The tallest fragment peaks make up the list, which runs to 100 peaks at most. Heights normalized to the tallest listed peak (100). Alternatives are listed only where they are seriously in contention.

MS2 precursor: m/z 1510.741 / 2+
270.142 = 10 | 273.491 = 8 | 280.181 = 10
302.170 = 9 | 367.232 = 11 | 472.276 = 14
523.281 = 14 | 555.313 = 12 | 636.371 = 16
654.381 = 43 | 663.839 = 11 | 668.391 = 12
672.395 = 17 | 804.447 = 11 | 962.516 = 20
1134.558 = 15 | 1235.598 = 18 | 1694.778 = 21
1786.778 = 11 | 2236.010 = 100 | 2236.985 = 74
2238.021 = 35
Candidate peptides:
- AVTLSSLIPEAEDSWWTGDSASLDTAGIK 90%
Modifications: none
Chemical formula: C133H206N32O48
Bond coverage: 8 of 28
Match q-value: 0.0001
Precursor neutral mass: 3019.467 Da
Order not fixed by the main ion series: A1-S5, S6-L7, P9-D13, S14-W16, G18-D19, S20-A21, S22-K29
Peak assignments: 302.170 = internal TLS | 367.232 = b4-H2O | 472.276 = b5 | 654.381 = b7-H2O | 672.395 = b7 | 804.447 = y8 | 962.516 = y10 | 1134.558 = y12 | 1235.598 = y13 | 1694.778 = y16 | 2236.010 = y21

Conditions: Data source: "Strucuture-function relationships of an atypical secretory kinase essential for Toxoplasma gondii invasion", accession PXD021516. The biological material was derived from Toxoplasma gondii GT1. Proteolytic enzyme: trypsin. MS used: Q Exactive Plus.